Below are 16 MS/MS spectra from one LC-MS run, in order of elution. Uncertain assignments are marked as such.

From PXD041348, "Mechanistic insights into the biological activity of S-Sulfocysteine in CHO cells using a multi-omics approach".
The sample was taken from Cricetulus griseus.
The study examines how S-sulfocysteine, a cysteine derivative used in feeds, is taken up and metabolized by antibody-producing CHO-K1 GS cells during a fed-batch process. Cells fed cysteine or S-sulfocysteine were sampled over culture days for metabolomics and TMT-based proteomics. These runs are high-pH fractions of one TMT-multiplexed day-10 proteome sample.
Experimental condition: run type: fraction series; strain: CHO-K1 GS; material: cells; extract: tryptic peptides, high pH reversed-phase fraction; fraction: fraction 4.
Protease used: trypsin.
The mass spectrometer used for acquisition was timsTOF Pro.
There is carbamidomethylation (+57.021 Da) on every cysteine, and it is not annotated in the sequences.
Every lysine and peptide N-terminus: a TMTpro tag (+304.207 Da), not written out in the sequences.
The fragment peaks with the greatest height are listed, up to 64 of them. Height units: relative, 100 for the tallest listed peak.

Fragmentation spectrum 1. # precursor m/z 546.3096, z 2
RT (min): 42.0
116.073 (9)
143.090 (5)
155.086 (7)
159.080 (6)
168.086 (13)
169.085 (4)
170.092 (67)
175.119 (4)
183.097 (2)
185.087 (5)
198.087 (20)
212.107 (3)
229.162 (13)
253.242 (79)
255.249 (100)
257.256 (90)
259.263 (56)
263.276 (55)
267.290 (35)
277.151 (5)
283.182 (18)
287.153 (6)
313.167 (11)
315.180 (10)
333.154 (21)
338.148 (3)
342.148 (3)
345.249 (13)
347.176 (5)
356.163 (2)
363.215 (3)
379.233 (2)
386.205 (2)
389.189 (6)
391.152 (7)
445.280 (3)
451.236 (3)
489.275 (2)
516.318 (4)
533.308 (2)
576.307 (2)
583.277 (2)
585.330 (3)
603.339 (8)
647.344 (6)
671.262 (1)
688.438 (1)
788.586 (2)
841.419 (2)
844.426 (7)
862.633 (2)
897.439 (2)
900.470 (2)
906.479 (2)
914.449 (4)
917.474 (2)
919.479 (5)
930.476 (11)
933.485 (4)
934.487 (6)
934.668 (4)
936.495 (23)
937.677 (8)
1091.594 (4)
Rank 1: S(-h2o)AASLNSR (confidence 40%) / other (confidence 60%)
Peak identities:
y1 175.119
y4 489.275
y5 576.307
b4-H2O 585.330
b4 603.339
y6 647.344
b7-NH3 900.470

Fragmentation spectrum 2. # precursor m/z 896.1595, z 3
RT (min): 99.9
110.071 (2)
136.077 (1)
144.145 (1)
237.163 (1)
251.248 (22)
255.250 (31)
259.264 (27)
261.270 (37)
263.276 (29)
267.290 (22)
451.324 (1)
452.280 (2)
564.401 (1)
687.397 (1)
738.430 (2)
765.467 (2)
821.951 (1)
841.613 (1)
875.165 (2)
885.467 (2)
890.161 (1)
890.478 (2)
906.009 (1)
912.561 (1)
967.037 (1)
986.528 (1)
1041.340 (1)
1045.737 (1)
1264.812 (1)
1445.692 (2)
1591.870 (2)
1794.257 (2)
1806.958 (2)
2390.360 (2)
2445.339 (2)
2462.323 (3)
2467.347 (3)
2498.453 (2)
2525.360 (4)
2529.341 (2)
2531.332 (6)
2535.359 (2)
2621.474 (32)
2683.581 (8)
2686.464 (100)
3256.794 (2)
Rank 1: FVM(ox)GVNQDKYDNSLK (confidence 80%) / other (confidence 20%)
Peak identities:
Imm-Y 136.077
y1 451.324
b1 452.280
y2 564.401
y7(2+) 738.430
y4 765.467
precursor-H2O(3+) 890.161
precursor-NH3(3+) 890.478
y12-NH3(2+) 986.528
b10 1806.958
precursor 2686.464

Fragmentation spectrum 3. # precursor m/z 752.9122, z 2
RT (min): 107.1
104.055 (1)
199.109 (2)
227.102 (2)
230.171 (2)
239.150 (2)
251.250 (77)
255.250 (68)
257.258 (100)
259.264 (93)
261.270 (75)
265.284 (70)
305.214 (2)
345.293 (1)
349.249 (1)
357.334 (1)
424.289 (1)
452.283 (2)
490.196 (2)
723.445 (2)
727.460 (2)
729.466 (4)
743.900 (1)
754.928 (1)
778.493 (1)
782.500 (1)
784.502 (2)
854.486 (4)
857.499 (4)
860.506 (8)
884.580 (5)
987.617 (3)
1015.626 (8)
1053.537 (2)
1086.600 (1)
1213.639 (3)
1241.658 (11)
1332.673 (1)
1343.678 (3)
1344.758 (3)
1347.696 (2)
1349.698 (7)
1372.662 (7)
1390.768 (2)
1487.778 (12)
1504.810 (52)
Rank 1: none found

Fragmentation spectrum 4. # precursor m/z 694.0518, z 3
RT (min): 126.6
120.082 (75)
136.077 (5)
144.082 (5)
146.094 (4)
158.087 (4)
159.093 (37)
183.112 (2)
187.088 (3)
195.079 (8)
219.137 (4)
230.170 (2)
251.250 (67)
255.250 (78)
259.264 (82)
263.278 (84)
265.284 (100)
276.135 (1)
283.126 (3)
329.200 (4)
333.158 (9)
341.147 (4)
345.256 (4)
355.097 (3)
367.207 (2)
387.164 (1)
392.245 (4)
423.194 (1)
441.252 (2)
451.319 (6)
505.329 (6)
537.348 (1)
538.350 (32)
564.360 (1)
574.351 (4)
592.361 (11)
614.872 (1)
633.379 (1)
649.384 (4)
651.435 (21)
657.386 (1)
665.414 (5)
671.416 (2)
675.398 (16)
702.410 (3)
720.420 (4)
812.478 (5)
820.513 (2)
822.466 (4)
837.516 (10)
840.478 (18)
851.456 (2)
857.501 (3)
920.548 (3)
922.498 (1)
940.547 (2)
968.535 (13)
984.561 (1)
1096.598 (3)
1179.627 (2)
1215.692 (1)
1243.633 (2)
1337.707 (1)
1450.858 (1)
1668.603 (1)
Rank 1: SLSTFQQM(ox)WISK (confidence 99%)
Elemental formula: C82[13C]14H152N18[15N]4O26S; Share of listed intensity explained: 34%
Peak identities:
Imm-F 120.082
Imm-W 159.093
b1 392.245
y1 451.319
b2 505.329
y2 538.350
b3-H2O 574.351
b3 592.361
y3 651.435
b4-H2O 675.398
a5 812.478
b5-H2O 822.466
y4 837.516
b5 840.478
y5-CH4SO 920.548
a6 940.547
b6 968.535
b7 1096.598
b8-CH4SO 1179.627
b8 1243.633

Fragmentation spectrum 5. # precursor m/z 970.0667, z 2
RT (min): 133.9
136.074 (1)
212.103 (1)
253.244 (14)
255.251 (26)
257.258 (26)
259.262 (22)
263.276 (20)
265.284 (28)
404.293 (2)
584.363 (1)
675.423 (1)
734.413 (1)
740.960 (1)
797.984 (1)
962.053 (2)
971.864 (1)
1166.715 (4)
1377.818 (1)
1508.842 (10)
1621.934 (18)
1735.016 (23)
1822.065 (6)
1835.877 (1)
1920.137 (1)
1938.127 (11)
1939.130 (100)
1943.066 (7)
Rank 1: VAGMAKPNMIISV (confidence 99%)
Elemental formula: C74[13C]14H153N17[15N]4O22S2; Share of listed intensity explained: 49%; Protein's organism: Cricetulus griseus
Peak identities:
b5 734.413
b6 1166.715
b8 1377.818
b9 1508.842
b10 1621.934
b11 1735.016
b12 1822.065
precursor 1939.130

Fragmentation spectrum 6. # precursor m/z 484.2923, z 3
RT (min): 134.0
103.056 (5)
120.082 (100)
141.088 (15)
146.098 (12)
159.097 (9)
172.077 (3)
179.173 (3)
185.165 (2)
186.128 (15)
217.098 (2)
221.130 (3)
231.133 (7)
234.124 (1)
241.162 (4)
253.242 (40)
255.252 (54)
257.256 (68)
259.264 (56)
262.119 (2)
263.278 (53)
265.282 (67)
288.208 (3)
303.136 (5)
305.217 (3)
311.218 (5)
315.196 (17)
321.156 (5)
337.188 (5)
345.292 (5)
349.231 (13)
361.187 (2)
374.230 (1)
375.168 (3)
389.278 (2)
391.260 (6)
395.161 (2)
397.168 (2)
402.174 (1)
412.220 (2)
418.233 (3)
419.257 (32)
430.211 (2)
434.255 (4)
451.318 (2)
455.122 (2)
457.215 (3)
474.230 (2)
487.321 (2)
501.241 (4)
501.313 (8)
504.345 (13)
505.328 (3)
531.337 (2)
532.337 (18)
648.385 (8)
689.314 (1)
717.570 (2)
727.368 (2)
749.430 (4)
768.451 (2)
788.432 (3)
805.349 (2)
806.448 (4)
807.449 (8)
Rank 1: NLLGTFNVIR (confidence 70%) / other (confidence 30%)
Peak identities:
Imm-F 120.082
y2 288.208
internal-FNV 361.187
a1 391.260
b1 419.257
y4 501.313
a2 504.345
b2 532.337
y5 648.385
y6 749.430
y7-H2O 788.432
y7 806.448

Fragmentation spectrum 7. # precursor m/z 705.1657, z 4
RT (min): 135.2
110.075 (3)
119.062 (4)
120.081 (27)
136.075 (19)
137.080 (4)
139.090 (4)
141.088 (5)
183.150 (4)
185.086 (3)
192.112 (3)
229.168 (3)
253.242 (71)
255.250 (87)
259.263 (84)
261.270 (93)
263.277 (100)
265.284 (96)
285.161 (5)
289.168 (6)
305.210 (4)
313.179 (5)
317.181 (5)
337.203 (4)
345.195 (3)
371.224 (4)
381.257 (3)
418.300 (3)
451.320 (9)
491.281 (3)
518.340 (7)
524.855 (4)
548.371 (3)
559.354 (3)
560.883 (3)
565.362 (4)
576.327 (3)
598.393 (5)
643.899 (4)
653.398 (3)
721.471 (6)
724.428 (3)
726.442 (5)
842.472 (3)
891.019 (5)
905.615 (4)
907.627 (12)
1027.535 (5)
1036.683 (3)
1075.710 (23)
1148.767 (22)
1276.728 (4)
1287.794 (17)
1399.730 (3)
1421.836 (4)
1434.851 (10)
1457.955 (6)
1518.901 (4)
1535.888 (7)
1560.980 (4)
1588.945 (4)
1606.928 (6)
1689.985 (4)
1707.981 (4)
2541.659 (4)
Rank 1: IGKPAPDFTATAVVDGAFK (confidence 99%)
Elemental formula: C112[13C]21H212N24[15N]6O35; Share of listed intensity explained: 16%
Peak identities:
Imm-F 120.081
b1 418.300
y1 451.320
y2 598.393
y4 726.442
b3 907.627
b5 1075.710
b7 1287.794
b8 1434.851
b9-NH3 1518.901
b9 1535.888
b10-H2O 1588.945
b10 1606.928
b11-H2O 1689.985
b11 1707.981

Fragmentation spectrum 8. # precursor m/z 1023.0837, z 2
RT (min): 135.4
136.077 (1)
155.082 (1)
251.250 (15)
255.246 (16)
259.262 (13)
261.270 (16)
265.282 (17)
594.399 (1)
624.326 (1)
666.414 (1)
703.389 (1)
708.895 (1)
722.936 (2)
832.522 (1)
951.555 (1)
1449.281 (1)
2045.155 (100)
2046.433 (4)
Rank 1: SPVLMVYGLDQSK (confidence 60%) / other (confidence 40%)
Peak identities:
Imm-Y 136.077
y3 666.414
y6 951.555
precursor 2045.155

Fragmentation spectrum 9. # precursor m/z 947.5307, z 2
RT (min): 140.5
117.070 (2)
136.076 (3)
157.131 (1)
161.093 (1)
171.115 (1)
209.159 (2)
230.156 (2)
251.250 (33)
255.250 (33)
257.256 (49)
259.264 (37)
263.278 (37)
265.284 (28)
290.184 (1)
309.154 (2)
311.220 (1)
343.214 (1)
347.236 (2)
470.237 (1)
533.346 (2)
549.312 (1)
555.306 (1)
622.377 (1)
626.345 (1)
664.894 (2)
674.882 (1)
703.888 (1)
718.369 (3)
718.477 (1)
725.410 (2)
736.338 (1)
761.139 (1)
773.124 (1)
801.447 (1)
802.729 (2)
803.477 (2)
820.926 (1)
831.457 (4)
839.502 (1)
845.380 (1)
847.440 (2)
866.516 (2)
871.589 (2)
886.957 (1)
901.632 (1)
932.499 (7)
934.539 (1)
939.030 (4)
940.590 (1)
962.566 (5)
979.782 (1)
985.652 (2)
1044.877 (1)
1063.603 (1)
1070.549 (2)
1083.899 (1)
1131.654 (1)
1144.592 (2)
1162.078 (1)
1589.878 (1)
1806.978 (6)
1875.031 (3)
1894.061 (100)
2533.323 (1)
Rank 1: YSYLTPDLWK (confidence 65%) / other (confidence 35%)
Peak identities:
Imm-Y 136.076
b2 555.306
b3 718.369
b4 831.457
b5 932.499
y5 962.566
y6 1063.603
precursor 1894.061

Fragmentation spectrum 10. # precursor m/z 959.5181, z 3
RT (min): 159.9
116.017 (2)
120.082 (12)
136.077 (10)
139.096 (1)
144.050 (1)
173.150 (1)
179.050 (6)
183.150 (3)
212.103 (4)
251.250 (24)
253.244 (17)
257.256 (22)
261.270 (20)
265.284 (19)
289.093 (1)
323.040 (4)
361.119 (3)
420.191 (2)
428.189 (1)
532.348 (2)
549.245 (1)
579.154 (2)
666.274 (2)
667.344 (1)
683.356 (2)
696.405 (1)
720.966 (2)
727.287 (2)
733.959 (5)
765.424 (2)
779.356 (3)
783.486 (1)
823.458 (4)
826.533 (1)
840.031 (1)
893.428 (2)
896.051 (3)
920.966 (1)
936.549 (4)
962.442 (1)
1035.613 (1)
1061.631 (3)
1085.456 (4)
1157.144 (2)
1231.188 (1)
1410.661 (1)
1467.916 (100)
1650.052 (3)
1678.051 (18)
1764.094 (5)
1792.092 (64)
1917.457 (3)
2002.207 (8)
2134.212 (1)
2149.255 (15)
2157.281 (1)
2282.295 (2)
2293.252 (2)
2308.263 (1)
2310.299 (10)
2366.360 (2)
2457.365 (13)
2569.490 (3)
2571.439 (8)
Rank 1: QVYQIVKPLNPNFCFLQC (confidence 99%)
Elemental formula: C120[13C]14H208N28[15N]4O33S2; Share of listed intensity explained: 59%
Peak identities:
Imm-F 120.082
Imm-Y 136.077
y1 179.050
internal-NP 212.103
y3 420.191
b2 532.348
y4-H2O 549.245
internal-PNFCF 666.274
internal-PLNPNF 683.356
y5 727.287
internal-PNFCFL 779.356
b4 823.458
b5 936.549
b6 1035.613
y8 1085.456
b7 1467.916
a9 1650.052
b9 1678.051
a10 1764.094
b10 1792.092
a14 2282.295
b14-NH3 2293.252
b14 2310.299
b15 2457.365

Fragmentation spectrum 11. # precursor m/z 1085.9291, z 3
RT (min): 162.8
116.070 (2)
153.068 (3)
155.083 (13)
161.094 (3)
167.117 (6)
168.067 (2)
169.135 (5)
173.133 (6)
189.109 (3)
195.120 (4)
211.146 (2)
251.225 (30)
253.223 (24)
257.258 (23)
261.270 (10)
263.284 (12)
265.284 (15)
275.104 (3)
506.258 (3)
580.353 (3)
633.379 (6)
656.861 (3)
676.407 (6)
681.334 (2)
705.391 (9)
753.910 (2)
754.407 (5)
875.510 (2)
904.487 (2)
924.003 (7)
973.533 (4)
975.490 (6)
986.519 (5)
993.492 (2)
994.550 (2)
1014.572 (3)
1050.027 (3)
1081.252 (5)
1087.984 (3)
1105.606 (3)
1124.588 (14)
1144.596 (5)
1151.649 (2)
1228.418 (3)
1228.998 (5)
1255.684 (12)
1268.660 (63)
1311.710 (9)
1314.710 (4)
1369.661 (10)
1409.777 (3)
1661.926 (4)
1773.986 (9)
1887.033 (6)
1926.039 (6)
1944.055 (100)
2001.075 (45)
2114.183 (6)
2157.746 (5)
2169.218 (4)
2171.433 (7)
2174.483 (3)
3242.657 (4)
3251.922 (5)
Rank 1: FSGSASTSLLGPPPGLLTPPVATDLSQNAR (confidence 90%)
Elemental formula: C138[13C]7H236N36[15N]2O46; Share of listed intensity explained: 51%
Peak identities:
internal-GP 155.083
b5 754.407
y18(2+) 924.003
y9 975.490
y22-NH3(2+) 1105.606
b9-H2O 1124.588
b10 1255.684
y12 1268.660
b12 1409.777
b16 1773.986
b17 1887.033
y19-H2O 1926.039
y19 1944.055
y20 2001.075
y21 2114.183

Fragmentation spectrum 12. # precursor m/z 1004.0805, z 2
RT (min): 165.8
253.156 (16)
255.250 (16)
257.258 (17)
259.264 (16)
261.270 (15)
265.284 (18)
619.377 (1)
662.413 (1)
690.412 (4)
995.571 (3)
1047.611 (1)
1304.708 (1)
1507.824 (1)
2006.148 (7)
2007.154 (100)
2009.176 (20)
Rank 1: NLSAPFISQFFK (confidence 80%) / other (confidence 20%)
Peak identities:
b3 619.377
a4 662.413
b4 690.412
precursor-NH3(2+) 995.571
b7 1047.611
precursor 2007.154

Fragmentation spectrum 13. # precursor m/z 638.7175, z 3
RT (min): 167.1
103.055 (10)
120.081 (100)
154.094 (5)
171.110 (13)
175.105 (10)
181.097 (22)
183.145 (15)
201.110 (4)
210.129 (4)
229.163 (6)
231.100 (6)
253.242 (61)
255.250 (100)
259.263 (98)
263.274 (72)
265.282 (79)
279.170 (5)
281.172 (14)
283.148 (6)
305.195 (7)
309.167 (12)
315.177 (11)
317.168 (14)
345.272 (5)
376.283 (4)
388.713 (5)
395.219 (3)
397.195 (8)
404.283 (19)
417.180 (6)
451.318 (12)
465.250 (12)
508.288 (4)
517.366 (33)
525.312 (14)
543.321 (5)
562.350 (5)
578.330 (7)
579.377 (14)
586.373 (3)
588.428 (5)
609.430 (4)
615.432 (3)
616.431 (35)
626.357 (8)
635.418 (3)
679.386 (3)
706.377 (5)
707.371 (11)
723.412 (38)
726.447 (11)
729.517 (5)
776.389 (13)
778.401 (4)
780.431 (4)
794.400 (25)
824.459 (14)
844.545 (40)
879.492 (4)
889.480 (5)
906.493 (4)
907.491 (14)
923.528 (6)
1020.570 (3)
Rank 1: VLVLDFVTPTPLGT(-h2o)R (confidence 85%) / other (confidence 15%)
Elemental formula: C84[13C]7H149N19[15N]2O23; Share of listed intensity explained: 30%
Peak identities:
Imm-F 120.081
y3 315.177
a1 376.283
b1 404.283
y5-NH3 508.288
b2 517.366
y5 525.312
b3 616.431
y6 626.357
y7 723.412
b4 729.517
y8 824.459
b5 844.545
y9-NH3 906.493
y9 923.528

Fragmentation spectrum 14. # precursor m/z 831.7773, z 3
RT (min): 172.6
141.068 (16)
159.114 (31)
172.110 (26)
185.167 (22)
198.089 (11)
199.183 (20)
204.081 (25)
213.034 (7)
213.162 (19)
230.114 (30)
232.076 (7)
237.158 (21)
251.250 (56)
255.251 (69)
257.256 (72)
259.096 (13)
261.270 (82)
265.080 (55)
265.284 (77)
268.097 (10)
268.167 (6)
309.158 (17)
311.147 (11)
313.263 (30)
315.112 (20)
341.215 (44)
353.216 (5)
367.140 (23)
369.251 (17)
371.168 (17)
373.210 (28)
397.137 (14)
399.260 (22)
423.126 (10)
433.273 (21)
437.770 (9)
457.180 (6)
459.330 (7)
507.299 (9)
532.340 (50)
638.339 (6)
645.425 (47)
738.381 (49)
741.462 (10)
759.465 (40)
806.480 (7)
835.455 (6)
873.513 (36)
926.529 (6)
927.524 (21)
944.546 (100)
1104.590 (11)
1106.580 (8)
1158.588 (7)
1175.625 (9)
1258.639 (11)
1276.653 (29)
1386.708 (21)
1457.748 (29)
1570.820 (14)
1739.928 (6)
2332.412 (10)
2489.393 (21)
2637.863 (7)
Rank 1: QVINNACATQAIVSVLLNCT (confidence 90%)
Elemental formula: C99[13C]7H182N28[15N]2O34S2; Share of listed intensity explained: 31%; Protein's organism: Cricetulus griseus
Peak identities:
internal-IVSV 399.260
b1 433.273
b2 532.340
b3 645.425
b4-H2O 741.462
b4 759.465
b5 873.513
b6-H2O 926.529
b6-NH3 927.524
b6 944.546
b7 1104.590
b8-NH3 1158.588
b8 1175.625
b9-H2O 1258.639
b9 1276.653
b10-H2O 1386.708
b11-H2O 1457.748
b12-H2O 1570.820

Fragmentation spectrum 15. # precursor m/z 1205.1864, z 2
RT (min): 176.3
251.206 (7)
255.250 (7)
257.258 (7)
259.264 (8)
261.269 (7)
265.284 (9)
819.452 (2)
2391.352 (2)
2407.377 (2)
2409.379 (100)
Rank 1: LTGENPLQVLVNAIINSGPR (confidence 60%) / other (confidence 40%)
Peak identities:
b5 819.452
precursor 2409.379

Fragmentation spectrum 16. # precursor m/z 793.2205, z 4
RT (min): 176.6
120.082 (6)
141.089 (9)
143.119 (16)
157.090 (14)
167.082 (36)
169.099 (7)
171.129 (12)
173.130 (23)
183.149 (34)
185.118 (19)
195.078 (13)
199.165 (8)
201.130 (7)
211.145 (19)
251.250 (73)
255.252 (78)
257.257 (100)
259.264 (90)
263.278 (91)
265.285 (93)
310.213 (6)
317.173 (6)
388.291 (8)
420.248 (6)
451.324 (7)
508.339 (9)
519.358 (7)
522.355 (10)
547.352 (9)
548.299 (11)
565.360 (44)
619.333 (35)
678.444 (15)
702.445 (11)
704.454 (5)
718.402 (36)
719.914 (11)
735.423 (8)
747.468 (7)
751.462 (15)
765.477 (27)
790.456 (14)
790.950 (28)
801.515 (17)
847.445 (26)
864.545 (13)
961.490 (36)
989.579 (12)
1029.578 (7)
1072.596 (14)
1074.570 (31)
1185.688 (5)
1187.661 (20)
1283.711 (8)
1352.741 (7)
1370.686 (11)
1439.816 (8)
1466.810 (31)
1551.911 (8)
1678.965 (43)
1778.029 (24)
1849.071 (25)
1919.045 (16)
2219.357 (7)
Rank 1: DQAVENILLS(-h2o)PLVVASSLGLVSLGGK (confidence 85%) / other (confidence 15%)
Elemental formula: C131[13C]14H247N31[15N]4O42; Share of listed intensity explained: 32%
Peak identities:
internal-PLV 310.213
y1 451.324
y2 508.339
y3-H2O 547.352
b2 548.299
y3 565.360
b3 619.333
y4 678.444
b4 718.402
y5-H2O 747.468
y5 765.477
b5 847.445
y6 864.545
b6 961.490
b7 1074.570
b8 1187.661
b9-NH3 1283.711
b10-NH3 1352.741
b11 1466.810
b13 1678.965
b14 1778.029
b15 1849.071